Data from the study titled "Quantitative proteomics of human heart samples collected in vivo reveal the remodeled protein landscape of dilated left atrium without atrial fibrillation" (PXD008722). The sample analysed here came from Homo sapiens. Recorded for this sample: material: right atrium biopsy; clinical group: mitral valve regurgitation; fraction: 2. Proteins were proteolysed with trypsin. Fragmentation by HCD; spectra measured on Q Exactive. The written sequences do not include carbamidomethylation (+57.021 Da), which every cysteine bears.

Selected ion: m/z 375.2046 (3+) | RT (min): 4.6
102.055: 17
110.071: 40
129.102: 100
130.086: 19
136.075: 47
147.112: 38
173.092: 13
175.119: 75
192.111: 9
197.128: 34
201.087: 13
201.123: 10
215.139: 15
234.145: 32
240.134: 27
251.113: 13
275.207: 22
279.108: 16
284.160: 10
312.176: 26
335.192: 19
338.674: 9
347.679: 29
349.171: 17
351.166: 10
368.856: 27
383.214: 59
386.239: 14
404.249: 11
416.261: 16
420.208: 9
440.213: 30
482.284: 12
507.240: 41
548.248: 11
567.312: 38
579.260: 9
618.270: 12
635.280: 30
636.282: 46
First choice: EKEAVYEKK
Certainty: very high
Molecular formula: C50H82N12O17
Theoretical neutral mass: 1122.5921 Da
Precursor error: -0.1 ppm
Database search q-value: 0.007
Protein: Titin (TTN, Q8WZ42)
Protein positions: 9978-9986
Taxon: Homo sapiens
Neutral mass: 1122.592 Da
Residues whose order the peaks leave open: E1-V5
What each peak is: 102.055 [a1], 129.102 [y1-H2O], 130.086 [y1-NH3], 136.075 [Imm-Y], 147.112 [y1], 240.134 [b2-H2O], 275.207 [y2], 284.160 [y4++], 386.239 [y3-H2O], 404.249 [y3], 440.213 [b4-H2O], 567.312 [y4]